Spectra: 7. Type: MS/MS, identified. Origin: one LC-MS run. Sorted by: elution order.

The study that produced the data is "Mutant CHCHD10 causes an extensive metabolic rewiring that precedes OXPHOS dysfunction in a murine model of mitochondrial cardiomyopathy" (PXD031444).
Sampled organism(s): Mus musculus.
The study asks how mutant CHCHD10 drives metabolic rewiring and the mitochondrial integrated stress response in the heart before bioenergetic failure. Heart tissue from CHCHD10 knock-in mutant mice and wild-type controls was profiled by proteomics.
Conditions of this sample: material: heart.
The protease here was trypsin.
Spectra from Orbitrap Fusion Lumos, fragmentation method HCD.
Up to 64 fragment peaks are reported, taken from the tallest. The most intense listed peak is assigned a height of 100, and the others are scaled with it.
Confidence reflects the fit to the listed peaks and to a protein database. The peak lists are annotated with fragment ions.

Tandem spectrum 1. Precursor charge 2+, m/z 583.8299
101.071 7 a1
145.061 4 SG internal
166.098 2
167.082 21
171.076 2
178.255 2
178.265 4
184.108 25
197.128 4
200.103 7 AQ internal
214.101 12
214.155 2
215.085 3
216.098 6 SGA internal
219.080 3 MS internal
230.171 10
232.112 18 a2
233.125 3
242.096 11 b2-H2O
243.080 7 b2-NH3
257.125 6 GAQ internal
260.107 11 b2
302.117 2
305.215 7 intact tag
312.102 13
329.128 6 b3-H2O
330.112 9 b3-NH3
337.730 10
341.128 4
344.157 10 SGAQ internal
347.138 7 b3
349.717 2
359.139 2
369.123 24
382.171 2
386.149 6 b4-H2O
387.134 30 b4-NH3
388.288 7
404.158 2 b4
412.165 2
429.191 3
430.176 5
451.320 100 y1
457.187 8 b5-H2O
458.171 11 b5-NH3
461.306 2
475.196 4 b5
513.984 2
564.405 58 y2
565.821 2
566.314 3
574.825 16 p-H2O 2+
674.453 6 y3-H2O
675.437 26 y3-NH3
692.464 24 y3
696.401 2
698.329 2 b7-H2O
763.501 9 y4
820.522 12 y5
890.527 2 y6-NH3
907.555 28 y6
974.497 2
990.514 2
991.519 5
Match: QMSGAQIK[+304.2071]
P(correct): 99%
Mods: a TMTpro tag on K8; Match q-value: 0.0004

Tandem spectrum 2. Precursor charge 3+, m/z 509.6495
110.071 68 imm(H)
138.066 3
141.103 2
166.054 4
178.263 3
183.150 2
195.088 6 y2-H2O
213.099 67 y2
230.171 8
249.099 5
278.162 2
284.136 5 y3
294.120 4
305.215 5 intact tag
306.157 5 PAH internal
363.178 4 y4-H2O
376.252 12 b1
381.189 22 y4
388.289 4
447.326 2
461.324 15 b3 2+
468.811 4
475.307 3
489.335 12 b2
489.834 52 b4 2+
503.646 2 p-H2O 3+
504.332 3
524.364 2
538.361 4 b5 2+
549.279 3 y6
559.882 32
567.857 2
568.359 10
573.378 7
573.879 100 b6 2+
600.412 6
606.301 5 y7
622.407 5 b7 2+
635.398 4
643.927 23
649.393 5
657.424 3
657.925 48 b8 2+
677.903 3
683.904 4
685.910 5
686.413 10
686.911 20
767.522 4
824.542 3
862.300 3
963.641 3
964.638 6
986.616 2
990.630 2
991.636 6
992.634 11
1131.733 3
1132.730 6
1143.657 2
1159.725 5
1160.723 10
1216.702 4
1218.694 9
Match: [+304.2071]-ALK[+304.2071]GPAPAHG
P(correct): 99%
Mods: a TMTpro tag on the N-terminus and a TMTpro tag on K3; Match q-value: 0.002

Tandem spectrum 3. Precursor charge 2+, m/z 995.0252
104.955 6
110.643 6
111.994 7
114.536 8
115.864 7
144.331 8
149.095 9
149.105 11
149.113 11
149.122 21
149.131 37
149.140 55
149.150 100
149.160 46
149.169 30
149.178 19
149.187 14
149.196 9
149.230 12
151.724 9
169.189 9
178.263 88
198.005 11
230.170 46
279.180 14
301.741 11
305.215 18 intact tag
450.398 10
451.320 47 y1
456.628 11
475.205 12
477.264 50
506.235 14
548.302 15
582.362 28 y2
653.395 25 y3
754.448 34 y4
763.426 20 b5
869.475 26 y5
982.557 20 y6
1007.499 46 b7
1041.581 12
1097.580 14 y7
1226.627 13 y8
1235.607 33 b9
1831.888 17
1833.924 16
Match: GDASK[+304.2071]EDIDTAMK[+304.2071]
P(correct): 99%
Mods: a TMTpro tag on K5 and a TMTpro tag on K13; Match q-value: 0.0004

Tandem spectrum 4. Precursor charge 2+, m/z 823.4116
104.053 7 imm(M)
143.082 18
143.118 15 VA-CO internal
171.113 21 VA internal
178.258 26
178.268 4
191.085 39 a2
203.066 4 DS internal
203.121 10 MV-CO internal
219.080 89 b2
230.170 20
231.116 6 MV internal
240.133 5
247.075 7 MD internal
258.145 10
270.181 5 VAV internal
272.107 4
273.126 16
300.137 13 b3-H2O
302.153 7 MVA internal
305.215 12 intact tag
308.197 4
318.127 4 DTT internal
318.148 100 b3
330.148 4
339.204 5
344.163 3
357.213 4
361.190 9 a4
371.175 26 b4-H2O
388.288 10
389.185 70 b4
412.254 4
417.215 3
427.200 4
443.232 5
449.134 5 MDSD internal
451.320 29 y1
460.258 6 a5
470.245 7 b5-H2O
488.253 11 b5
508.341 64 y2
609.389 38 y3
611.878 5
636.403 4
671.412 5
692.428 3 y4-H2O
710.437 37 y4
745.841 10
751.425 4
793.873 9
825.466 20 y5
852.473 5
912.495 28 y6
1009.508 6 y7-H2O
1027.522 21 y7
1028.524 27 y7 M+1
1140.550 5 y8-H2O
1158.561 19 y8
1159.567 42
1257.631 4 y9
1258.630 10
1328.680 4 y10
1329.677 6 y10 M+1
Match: SMVAVMDSDTTGK[+304.2071]
P(correct): 99%
Mods: a TMTpro tag on K13; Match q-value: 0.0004

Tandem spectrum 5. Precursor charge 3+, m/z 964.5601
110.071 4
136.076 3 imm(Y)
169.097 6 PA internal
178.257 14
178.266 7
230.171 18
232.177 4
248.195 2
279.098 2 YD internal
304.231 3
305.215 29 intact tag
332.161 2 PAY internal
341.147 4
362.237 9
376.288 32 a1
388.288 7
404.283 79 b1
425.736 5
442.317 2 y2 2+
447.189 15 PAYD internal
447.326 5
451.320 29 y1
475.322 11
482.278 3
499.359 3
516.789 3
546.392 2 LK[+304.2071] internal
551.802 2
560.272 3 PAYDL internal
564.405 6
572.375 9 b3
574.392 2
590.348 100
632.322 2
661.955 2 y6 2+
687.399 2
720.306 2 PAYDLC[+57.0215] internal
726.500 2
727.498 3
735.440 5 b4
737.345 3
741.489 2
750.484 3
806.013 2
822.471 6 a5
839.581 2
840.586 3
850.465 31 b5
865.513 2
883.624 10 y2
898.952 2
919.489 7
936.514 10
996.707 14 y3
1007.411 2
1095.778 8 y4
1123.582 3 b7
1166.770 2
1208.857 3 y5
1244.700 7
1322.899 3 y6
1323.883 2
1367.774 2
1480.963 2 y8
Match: [+304.2071]-VPAYDLC[+57.0215]SAESANLVLK[+304.2071]K[+304.2071] with an M+1 precursor
P(correct): 98%
Mods: a TMTpro tag on the N-terminus, carbamidomethylation on C7, a TMTpro tag on K17 and a TMTpro tag on K18; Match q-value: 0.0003

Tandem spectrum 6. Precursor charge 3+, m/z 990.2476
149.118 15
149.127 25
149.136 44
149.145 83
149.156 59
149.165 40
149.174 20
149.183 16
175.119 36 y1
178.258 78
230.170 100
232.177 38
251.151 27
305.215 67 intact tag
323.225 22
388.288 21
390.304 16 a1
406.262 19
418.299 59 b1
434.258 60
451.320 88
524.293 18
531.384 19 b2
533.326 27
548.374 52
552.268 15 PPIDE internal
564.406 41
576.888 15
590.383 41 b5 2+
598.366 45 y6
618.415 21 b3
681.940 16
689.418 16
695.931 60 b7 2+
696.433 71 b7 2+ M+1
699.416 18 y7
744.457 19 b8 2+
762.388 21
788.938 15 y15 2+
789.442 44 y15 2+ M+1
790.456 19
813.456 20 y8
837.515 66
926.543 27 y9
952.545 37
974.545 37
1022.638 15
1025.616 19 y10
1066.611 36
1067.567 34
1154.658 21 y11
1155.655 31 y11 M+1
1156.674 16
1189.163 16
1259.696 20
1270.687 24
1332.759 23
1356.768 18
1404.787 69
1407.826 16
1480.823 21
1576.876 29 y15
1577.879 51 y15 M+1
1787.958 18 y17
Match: [+304.2071]-LLSK[+304.2071]EPNPPIDEVINTPGVVAR with an M+2 precursor
P(correct): 99%
Mods: a TMTpro tag on the N-terminus and a TMTpro tag on K4; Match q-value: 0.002

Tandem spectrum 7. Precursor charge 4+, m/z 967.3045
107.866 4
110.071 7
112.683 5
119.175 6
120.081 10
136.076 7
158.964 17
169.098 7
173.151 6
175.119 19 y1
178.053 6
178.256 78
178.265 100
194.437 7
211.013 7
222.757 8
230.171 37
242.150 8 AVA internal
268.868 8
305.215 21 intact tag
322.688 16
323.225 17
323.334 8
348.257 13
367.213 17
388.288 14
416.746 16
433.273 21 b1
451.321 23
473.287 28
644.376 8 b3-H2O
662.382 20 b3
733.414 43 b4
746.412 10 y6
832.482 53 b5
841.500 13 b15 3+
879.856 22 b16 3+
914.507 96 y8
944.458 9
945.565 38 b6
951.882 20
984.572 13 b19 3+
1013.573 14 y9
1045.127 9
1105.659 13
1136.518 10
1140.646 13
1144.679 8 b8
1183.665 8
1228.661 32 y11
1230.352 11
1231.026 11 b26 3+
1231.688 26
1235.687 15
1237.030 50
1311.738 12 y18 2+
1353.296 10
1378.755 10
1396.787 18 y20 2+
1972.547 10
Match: [+304.2071]-QTQAVLQAVADK[+304.2071]VK[+304.2071]EDSQVPATQTLQR with an M+1 precursor
P(correct): 98%
Mods: a TMTpro tag on the N-terminus, a TMTpro tag on K12 and a TMTpro tag on K14; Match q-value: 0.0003